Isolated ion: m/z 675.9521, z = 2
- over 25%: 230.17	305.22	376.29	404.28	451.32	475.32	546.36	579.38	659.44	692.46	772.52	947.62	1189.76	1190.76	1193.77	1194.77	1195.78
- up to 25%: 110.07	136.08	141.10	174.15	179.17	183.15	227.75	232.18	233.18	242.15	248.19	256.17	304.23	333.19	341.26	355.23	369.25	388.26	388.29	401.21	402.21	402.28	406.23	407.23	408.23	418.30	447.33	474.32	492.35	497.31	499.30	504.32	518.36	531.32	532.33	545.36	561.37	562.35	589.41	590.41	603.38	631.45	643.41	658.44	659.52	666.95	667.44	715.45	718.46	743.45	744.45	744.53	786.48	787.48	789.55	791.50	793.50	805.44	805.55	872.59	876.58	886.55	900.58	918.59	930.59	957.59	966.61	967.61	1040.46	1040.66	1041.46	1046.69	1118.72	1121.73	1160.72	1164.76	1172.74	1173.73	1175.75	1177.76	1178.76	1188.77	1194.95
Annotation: 451.32 [y1] | 579.38 [y2] | 692.46 [y3] | 805.55 [y4] | 876.58 [y5] | 947.62 [y6] | 404.28 [b1] | 475.32 [b2] | 546.36 [b3] | 659.44 [b4] | 772.52 [b5] | 900.58 [b6] | 561.37 [y2-H2O] | 562.35 [y2-NH3] | 930.59 [y6-NH3] | 376.29 [a1] | 447.33 [a2] | 518.36 [a3] | 631.45 [a4] | 744.53 [a5] | 872.59 [a6] | 666.95 [p-H2O++] | 667.44 [p-NH3++] | 242.15 [internal IQ] | 256.17 [internal AAL] | 355.23 [internal LIQ] | 369.25 [internal AALI] | 305.22 [whole tag]
Candidates, best first:
1. (+304.21)-VAALIQK(+304.21) [90%]
2. (+304.21)-VAALLQK(+304.21) [5%]
The I/L forms fit the peaks equally well.
Modifications: a TMTpro tag on the N-terminus and a TMTpro tag on K7; Bond coverage: 6 of 6; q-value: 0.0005; Precursor neutral mass: 1349.890 Da; Stretches of unproven order: none

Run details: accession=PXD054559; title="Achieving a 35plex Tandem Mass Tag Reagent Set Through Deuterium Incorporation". The biological source of the sample is Homo sapiens. Recorded for this sample: material: cells. The peptides result from digestion with trypsin. MS/MS fragmentation: HCD.